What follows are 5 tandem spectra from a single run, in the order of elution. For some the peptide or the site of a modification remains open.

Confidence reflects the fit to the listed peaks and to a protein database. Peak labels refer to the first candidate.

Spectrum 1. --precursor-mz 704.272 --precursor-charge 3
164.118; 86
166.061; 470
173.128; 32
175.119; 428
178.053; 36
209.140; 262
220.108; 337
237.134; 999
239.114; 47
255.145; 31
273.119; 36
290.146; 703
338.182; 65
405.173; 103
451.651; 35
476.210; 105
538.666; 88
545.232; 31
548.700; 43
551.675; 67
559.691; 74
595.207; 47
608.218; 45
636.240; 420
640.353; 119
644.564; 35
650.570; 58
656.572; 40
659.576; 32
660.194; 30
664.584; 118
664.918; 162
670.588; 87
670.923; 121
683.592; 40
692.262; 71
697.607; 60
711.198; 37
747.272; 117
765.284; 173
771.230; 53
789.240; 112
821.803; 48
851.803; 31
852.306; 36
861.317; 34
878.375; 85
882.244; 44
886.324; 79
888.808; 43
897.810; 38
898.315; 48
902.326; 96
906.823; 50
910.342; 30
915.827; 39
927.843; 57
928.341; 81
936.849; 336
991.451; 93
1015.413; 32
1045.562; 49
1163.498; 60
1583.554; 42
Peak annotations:
ion	m/z
y1	175.119
y2	290.146
y3	405.173
y4	476.210
y5	636.240
y6	765.284
y7	878.375
y8	991.451
b2	237.134
b3	338.182
y2-NH3	273.119
y6-H2O	747.272
b9-H2O++	551.675
b10-H2O++	608.218
b15-H2O++	902.326
a2	209.140
internal-HT	239.114
Interpretation: VHTEC(+57.02)C(+57.02)HGDLLEC(+57.02)ADDR with an aluminium ion in place of three protons (+23.958 Da); the site is not settled 90%
Protein: Albumin (ALB, P02768)

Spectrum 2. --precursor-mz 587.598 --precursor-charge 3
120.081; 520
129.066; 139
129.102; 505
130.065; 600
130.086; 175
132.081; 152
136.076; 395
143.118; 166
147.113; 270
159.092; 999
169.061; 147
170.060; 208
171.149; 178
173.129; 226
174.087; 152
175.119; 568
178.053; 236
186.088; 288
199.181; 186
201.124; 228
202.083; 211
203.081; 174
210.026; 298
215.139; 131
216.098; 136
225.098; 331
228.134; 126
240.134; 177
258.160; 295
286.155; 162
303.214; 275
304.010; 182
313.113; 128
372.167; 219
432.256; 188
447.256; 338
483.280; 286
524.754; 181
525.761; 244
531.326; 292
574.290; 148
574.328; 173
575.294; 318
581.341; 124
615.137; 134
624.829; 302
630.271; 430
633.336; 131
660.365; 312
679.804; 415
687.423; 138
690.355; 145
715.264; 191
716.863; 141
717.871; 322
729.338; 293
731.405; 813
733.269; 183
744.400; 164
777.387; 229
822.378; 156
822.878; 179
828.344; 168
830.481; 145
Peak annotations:
ion	m/z
y1	175.119
y2	303.214
y3	432.256
y4	531.326
y5	660.365
y6	731.405
y7	830.481
b2	186.088
b2-NH3	169.061
imm. F	120.081
Interpretation: GQFSTDELVAEVEKR + an iron(III) ion in place of three protons (+52.911 Da) (site open) 90%

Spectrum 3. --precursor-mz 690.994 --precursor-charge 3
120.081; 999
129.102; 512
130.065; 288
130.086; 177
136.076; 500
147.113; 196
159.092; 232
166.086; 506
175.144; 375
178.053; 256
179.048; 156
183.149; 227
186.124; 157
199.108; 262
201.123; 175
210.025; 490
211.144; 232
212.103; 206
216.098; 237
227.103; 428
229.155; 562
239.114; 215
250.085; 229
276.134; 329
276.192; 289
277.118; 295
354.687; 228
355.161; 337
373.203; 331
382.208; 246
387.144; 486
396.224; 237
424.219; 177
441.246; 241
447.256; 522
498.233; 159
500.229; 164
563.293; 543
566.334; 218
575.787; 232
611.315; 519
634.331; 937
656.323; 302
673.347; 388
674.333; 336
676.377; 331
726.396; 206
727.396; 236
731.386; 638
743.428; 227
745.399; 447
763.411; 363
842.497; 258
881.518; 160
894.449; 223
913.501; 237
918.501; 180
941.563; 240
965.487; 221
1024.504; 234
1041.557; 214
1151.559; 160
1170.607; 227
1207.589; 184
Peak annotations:
ion	m/z
y1	166.086
b2	239.114
b6	563.293
b7	676.377
b8	763.411
b8++	382.208
b9	894.449
b10	965.487
b12++	575.787
b13	1207.589
y2-H2O	276.134
y2-NH3	277.118
b8-H2O	745.399
b8-H2O++	373.203
internal-GPG	212.103
imm. F	120.081
Interpretation: HTGPGILSMANAGPNTNGSQF 90%
PTMs: none
Calculated mass: 2069.9589 Da
Protein: Peptidyl-prolyl cis-trans isomerase A (PPIA, P62937)

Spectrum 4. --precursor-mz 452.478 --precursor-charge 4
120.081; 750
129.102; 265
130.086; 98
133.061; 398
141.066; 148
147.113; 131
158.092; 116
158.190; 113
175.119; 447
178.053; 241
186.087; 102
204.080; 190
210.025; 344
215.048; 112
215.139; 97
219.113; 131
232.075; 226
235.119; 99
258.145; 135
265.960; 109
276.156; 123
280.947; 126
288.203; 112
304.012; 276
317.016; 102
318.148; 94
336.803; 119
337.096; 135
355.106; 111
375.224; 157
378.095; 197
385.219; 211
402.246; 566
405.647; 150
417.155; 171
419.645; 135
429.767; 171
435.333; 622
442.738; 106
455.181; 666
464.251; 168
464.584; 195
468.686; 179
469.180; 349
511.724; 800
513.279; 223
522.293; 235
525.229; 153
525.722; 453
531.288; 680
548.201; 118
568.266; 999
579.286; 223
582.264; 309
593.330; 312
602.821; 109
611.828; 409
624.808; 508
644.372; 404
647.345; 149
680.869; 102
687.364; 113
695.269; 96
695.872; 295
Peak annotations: -
Interpretation: unidentified

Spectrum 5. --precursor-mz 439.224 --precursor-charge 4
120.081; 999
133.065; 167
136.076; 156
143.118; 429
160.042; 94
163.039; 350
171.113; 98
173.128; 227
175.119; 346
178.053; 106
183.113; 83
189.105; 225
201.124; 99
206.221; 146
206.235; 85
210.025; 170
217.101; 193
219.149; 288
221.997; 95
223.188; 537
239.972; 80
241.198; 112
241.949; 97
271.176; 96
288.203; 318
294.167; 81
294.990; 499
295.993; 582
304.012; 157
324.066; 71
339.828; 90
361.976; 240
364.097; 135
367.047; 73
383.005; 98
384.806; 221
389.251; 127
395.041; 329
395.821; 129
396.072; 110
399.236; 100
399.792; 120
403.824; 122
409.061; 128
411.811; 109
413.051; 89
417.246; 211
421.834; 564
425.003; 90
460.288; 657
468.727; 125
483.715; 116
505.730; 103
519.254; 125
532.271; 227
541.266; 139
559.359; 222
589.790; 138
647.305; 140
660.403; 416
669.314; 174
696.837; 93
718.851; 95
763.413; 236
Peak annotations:
ion	m/z
y1	175.119
y2	288.203
y11++	669.314
y12++	718.851
b2	171.113
b4	417.246
b5	532.271
y2-NH3	271.176
b4-H2O	399.236
a2	143.118
a4	389.251
imm. F	120.081
Interpretation: AVFVDLEPTVIDEIR with a calcium ion in place of two protons (+37.947 Da); the site is not settled 40%

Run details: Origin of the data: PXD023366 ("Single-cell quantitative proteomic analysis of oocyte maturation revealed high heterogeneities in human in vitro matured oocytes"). Sample: Homo sapiens. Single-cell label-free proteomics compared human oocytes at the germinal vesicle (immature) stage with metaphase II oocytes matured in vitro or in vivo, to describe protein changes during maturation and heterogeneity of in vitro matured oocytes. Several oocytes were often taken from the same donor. Conditions of this sample: material: oocyte (single cell); time: germinal vesicle stage; treatment: none (immature). Proteins were subjected to digestion with trypsin. The peptide ions were fragmented by HCD; the mass spectrometer was Q Exactive HF.